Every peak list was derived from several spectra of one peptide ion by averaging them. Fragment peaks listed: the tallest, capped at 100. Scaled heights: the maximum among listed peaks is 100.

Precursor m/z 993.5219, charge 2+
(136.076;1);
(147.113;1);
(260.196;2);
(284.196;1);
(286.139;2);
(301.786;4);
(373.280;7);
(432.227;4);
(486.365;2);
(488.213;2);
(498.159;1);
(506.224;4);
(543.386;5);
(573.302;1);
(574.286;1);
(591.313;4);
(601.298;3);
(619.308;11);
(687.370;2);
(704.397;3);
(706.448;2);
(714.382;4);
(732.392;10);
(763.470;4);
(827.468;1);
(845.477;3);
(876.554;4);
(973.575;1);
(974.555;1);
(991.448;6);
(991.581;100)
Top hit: DQFNSM(ox)KKDLGYGLLLK
Match probability: 99%
PTMs: oxidation on M6
Protein: Cytochrome bd-I ubiquinol oxidase subunit 1 (cydA, P0ABJ9)
Marked peaks:
- y9, 991.58
- y3, 373.28
- y5, 543.39
- y7, 763.47
- y8, 876.55
- y4, 486.37
- y2, 260.20
- y6, 706.45
- DLG internal, 286.14
- GLL internal, 284.20
- y9-H2O, 973.58
- y1, 147.11
- y9-NH3, 974.56
- immonium Y, 136.08

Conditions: organism=Escherichia coli. Ion dissociation was performed by HCD.